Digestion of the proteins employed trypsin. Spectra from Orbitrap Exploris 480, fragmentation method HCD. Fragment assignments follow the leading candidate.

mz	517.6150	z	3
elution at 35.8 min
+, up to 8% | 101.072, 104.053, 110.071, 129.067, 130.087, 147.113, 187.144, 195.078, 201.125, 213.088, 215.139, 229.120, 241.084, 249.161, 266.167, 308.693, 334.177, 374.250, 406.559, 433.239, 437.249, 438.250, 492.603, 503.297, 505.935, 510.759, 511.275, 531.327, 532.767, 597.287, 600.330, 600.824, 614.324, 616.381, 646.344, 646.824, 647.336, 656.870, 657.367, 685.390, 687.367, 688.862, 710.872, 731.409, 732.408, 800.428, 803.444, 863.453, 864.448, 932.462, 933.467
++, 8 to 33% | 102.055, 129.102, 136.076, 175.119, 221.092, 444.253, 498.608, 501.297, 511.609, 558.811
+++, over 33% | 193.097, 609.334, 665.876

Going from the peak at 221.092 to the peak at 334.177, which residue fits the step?
A gap of 113.085 fits leucine or isoleucine (L/I), residue mass 113.084.

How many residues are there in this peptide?
Residue count: 13.

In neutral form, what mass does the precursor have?
It comes to 1549.823 Da, via (m/z − 1.00728) × 3.

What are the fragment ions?
- 175.119: y_1 +R
- 531.327: y_4 +VKE
- 266.167: y_4++
- 437.249: y_7++ +ARD
- 501.297: y_8++ +K
- 558.811: y_9++ +D
- 609.334: y_10++ +T
- 406.559: y_10+++
- 665.876: y_11++ +L
- 444.253: y_11+++
- 498.608: y_12+++ +Y
- 221.092: b_2 +GY
- 334.177: b_3 +L
- 510.759: b_9++
- 688.862: b_12++ +VKE
- 600.330: y_10-H2O++
- 600.824: y_10-NH3++
- 656.870: y_11-H2O++
- 657.367: y_11-NH3++
- 193.097: a_2
- 511.609: precursor-H2O+++
- 187.144: internal LT-CO
- 215.139: internal LT
- 102.055: Imm-E
- 136.076: Imm-Y

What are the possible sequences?
#1 GYLTDKARDVKER: very high, 99%
Probably mixed in: KKVEAEMDLEAKR [z=3] - y_3 374.250, y_4 503.297, y_5 616.381, b_6 685.390, y_6 731.409